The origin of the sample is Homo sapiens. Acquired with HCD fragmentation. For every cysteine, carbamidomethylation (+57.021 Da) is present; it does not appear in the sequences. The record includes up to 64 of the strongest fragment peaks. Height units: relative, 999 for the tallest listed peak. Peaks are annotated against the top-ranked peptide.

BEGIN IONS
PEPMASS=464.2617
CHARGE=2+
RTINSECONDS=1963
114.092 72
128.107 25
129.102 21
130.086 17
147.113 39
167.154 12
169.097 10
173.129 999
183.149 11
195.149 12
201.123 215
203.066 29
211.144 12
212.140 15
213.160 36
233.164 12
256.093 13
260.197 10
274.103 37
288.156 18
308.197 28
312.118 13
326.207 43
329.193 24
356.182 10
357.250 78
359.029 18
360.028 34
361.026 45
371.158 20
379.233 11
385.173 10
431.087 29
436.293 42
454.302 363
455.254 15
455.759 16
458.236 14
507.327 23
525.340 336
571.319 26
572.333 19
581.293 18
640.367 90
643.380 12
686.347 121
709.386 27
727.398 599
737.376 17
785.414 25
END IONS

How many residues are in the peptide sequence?
Its length is 9 residues.

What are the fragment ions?
129.102 → y1-H2O
130.086 → y1-NH3
147.113 → y1
169.097 → internal-AP
173.129 → a2
183.149 → internal-PL-CO
201.123 → b2
203.066 → internal-SD
211.144 → internal-PL
256.093 → internal-SDA-H2O
260.197 → y2
274.103 → internal-SDA
288.156 → b3
308.197 → internal-PPL
357.250 → y3
371.158 → internal-SDAP
379.233 → internal-APPL
385.173 → b4-H2O
436.293 → y4-H2O
454.302 → y4
455.254 → p-H2O^2
455.759 → p-H2O^2+i
525.340 → y5
640.367 → y6
709.386 → y7-H2O
727.398 → y7

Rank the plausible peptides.
1) SLSDAPPLK (0.99)

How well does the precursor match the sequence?
The theoretical m/z is 464.2609, which gives an error of +1.7 ppm.

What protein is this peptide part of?
Centrosomal protein 43 (CEP43, O95684), residues 282 to 290.

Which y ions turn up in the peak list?
y1, y2, y3, y4, y5, y6 and y7.